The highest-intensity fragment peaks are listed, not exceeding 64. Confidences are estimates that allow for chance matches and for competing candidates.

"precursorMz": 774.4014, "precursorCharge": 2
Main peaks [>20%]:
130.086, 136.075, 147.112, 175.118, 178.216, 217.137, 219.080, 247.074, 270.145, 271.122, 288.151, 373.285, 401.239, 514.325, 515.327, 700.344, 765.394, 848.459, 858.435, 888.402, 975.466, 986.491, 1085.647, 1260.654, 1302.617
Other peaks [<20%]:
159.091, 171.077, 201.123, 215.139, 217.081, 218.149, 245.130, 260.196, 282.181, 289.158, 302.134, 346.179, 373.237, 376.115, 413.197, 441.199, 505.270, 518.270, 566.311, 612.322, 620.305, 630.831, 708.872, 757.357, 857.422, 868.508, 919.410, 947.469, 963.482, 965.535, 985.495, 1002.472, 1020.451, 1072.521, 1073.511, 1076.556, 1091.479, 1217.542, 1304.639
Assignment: MRPSLDAGFPTVTR [99%]
Formula: C67H110N20O20S
Monoisotopic mass: 1546.7926 Da
Precursor error: -2.8 ppm
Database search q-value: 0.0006
Protein: SH3 and multiple ankyrin repeat domains protein 2 (SHANK2, Q9UPX8)
Position in protein: 1253-1266
Taxon: Homo sapiens
Precursor neutral mass: 1546.788 Da
Order not fixed by the main ion series: P3-S4, A7-F9, T11-T13
Matched peaks:
mz,ion
175.118,y1
271.122,b2-17
288.151,b2
630.831,y12^2
700.344,b6
708.872,y13^2
765.394,parent-18^2
848.459,y8
947.469,a9
963.482,y9
975.466,b9
1072.521,b10
1076.556,y10
1260.654,y12
Probably co-isolated: MLTEAIMHDC(cam)VVK, charge 2, m/z 773.87; its peaks: y1 147.112, b2 245.130, b3 346.179, y5 620.305, y7 888.402, y11 1302.617

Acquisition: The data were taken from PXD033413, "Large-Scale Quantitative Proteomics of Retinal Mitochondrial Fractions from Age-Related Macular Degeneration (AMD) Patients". Origin (species): Homo sapiens. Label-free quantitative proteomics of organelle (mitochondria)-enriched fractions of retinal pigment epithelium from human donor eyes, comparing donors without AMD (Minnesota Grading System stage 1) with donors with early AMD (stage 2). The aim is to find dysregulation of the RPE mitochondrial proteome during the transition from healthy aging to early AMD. Sample details: material: retinal pigment epithelium, organelle-enriched fraction; clinical group: no AMD (Minnesota Grading System stage 1). Proteolytic enzyme: trypsin. Acquisition was done on Orbitrap Fusion Lumos.